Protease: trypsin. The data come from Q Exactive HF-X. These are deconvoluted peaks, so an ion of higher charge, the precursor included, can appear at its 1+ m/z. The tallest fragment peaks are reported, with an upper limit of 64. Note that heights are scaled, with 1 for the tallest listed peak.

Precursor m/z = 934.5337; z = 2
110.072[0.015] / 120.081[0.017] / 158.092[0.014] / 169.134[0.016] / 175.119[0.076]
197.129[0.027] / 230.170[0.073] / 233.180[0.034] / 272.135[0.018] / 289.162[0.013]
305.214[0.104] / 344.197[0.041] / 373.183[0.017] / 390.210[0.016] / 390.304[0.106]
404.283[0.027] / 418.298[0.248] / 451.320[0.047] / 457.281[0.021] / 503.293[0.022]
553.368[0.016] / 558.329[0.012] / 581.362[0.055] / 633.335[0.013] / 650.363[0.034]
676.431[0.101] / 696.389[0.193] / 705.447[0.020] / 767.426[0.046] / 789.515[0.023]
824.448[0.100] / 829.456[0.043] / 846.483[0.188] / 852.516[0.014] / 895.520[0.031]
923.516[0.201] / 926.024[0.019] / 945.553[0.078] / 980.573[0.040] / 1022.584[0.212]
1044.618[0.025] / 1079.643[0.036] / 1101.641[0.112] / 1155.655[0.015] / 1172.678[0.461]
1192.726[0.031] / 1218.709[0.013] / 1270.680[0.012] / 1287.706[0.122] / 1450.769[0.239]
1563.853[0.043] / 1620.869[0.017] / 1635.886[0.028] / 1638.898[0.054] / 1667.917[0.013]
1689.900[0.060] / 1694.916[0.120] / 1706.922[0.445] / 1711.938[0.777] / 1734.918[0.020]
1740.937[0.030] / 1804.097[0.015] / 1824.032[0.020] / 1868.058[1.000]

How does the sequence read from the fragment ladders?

Precursor: m/z 934.5337; charge: 2+; neutral mass: 1867.053 Da.

y series (read from the C-terminus; start 19.018, water plus a proton):
y1 175.119: +156.101 = R
y2 289.162: +114.043 = N
y3 390.210: +101.048 = T
y4 503.293: +113.083 = L/I
y5 650.363: +147.070 = F
y7 846.483: +196.120 = possibly P + V (order not shown)
y8 945.553: +99.070 = V
y9 1044.618: +99.065 = V
y10 1101.641: +57.023 = G
y11 1172.678: +71.037 = A
y12 1287.706: +115.028 = D
y13 1450.769: +163.063 = Y
Mass difference, last y ion to MH+: 417.29 = L/I with the terminal +304.21

b fragments, read from the N-terminus, starting with one proton (1.007):
b1 418.298: +417.291 = L/I with the terminal +304.21
b2 581.362: +163.064 = Y
b3 696.389: +115.027 = D
b4 767.426: +71.037 = A
b5 824.448: +57.022 = G
b6 923.516: +99.068 = V
b7 1022.584: +99.068 = V
b9 1218.709: +196.125 = possibly P + V (order not shown)

The steps fix [TMTpro]-LYDAGVV[196.125]FLTNR, where a mass stands for residues that they leave open. Each L may be isoleucine.

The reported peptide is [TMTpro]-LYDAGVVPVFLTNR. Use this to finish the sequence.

PV accounts for the 196.125 gap (calc. 196.121).
Calculated mass 1867.053 Da; observed 1867.053 Da.

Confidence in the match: secure, 99%
Peak identities:
m/z 120.081: immonium F
m/z 158.092: y1-NH3
m/z 169.134: internal VP-CO
m/z 175.119: y1
m/z 197.129: internal VP
m/z 272.135: y2-NH3
m/z 289.162: y2
m/z 305.214: cleaved tag
m/z 344.197: internal PVF
m/z 373.183: y3-NH3
m/z 390.210: y3
m/z 390.304: a1
m/z 418.298: b1
m/z 457.281: internal PVFL
m/z 503.293: y4
m/z 553.368: a2
m/z 558.329: internal PVFLT
m/z 581.362: b2
m/z 633.335: y5-NH3
m/z 650.363: y5
m/z 696.389: b3
m/z 767.426: b4
m/z 824.448: b5
m/z 829.456: y7-NH3
m/z 846.483: y7
m/z 895.520: a6
m/z 923.516: b6
m/z 926.024: p-NH3^2
m/z 945.553: y8
m/z 1022.584: b7
m/z 1044.618: y9
m/z 1101.641: y10
m/z 1155.655: y11-NH3
m/z 1172.678: y11
m/z 1218.709: b9
m/z 1270.680: y12-NH3
m/z 1287.706: y12
m/z 1450.769: y13
m/z 1868.058: p